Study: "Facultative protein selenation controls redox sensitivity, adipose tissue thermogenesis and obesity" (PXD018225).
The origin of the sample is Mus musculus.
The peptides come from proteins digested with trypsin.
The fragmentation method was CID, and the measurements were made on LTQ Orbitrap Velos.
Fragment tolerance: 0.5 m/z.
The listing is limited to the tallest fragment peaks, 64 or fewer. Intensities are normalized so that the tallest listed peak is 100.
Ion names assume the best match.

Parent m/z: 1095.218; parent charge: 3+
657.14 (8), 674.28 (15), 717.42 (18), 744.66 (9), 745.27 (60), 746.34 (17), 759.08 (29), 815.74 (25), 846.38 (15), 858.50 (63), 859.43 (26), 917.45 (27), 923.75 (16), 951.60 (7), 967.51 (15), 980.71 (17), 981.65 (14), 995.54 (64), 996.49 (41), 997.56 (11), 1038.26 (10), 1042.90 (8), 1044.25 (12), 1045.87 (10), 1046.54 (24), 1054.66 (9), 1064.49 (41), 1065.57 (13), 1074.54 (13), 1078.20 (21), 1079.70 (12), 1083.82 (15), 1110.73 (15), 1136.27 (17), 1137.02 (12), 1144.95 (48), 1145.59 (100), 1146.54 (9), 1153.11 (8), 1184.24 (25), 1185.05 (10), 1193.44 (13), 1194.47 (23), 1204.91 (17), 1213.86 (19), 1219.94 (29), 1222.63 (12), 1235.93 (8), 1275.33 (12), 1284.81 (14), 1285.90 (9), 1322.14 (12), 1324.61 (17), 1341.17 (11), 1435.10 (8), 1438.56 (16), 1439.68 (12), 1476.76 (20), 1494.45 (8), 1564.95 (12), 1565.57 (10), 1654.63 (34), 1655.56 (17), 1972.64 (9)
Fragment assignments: 674.28 b5; 717.42 y3; 745.27 b6; 746.34 b6 iso1; 759.08 b13(2+); 815.74 b14(2+); 846.38 y4; 858.50 b7; 859.43 b7 iso1; 917.45 y5; 923.75 b16(2+); 967.51 a8; 980.71 b17(2+); 995.54 b8; 996.49 b8 iso1; 1045.87 b18(2+); 1064.49 y6; 1065.57 y6 iso1; 1074.54 b9-18; 1110.73 b19(2+); 1144.95 y17(2+); 1184.24 b20(2+); 1193.44 y7; 1213.86 y18(2+); 1219.94 b21(2+); 1324.61 y8; 1438.56 y9; 1439.68 y9 iso1; 1654.63 y11; 1655.56 y11 iso1
Proposed peptide: [TMT6plex]-SSAAQAIHPGYGFLSENMEFAELC[Nethylmaleimide]K[TMT6plex]
Match probability: 0.99
PTMs: a TMT 6/10/11-plex tag on the N-terminus, N-ethylmaleimide on C24 and a TMT 6/10/11-plex tag on K25; Calculated monoisotopic mass: 3282.6095 Da; Explained intensity: 61%; Taxon: Mus musculus; Stretches of unproven order: S1-Q5, P9-F13, S15-E16, L23-K25